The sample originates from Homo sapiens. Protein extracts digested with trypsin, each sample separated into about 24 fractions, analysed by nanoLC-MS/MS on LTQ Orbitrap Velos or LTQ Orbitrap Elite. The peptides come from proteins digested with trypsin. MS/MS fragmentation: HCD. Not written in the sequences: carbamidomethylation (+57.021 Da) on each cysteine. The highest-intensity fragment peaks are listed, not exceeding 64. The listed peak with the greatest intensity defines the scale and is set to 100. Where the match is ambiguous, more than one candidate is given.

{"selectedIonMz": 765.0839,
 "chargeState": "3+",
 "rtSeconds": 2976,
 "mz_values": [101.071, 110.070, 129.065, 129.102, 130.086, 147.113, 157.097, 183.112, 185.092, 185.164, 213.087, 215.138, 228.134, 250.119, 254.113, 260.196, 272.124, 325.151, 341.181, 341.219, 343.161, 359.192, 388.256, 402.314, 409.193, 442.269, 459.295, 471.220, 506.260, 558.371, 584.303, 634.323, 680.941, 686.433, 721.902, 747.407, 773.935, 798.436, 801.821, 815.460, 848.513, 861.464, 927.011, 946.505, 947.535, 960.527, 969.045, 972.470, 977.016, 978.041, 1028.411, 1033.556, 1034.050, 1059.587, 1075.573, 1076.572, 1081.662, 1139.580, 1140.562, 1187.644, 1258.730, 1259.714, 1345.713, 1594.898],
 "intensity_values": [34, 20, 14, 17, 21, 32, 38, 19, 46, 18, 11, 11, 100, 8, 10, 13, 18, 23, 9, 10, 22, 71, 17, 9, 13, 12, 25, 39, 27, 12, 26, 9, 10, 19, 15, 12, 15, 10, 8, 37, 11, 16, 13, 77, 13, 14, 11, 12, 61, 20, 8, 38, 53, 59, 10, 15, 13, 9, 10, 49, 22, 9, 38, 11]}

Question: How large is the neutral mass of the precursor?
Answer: 2292.230 Da; that is (m/z − 1.00728) times 3.

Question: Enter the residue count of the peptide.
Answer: Residues: 20.

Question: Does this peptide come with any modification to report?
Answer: No, there is none to report.

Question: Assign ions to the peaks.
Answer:
- y1, 147.113
- y3, 359.192
- y4, 506.260
- y5, 634.323
- y6, 747.407
- y8, 960.527
- y16 2+, 977.016
- y17 2+, 1033.556
- b2, 129.065
- b3, 228.134
- b4, 341.219
- b5, 442.269
- b14 2+, 773.935
- y1-H2O, 129.102
- y1-NH3, 130.086
- y3-H2O, 341.181
- a2, 101.071
- imm(H), 110.070
- y17 2+ isotope, 1034.050

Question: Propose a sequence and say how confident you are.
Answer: GAVITQIRLEHDVNIQFPDK - 99%

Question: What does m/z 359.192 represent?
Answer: The peak at m/z 359.192 belongs to y3, i.e. the last 3 residues (PDK), charge 1+.

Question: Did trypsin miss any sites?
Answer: n = 1; after R8.

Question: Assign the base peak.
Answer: m/z 228.134, ion b3, the first 3 residues (GAV), charge 1+.